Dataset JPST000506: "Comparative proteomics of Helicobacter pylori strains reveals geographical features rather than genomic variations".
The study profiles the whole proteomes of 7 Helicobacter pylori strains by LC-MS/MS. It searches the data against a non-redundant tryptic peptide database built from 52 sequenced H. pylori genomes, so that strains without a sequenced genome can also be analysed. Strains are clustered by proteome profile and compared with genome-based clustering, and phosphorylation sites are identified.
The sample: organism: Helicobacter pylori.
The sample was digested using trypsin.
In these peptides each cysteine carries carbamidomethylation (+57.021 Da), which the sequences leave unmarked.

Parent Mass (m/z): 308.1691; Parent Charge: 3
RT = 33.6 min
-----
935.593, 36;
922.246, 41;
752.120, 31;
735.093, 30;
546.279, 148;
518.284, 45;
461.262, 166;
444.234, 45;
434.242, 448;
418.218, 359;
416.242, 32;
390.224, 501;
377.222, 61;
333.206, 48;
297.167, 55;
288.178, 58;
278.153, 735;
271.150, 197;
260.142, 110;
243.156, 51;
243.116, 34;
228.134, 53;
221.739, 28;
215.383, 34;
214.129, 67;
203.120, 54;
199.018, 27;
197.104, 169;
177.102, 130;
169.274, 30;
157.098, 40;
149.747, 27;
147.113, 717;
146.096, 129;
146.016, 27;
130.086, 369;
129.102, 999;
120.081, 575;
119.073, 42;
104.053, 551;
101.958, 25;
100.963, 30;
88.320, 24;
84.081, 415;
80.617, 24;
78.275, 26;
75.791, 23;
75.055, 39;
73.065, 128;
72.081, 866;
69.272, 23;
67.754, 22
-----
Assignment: GRGFAGVMK
Reliability: 99%
Mods: none
Formula: C40H67N13O10S
Mass error: +0.0 ppm
Bonds covered: 7 of 8
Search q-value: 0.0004
Protein match: Large ribosomal subunit protein uL3 (rplC, P56031)
Position in protein: 102-110
Organism: Helicobacter pylori
Neutral mass: 921.485 Da
Identified fragments: 72.081 -> V immonium, 84.081 -> K-NH3 immonium, 104.053 -> M immonium, 120.081 -> F immonium, 129.102 -> y1-H2O, 130.086 -> y1-NH3, 147.113 -> y1, 157.098 -> internal GV, 197.104 -> b2-NH3, 214.129 -> b2, 228.134 -> internal AGV, 243.156 -> a3, 260.142 -> y2-H2O, 271.150 -> b3, 278.153 -> y2, 377.222 -> y3, 390.224 -> a4, 418.218 -> b4, 434.242 -> y4, 518.284 -> a6, 546.279 -> b6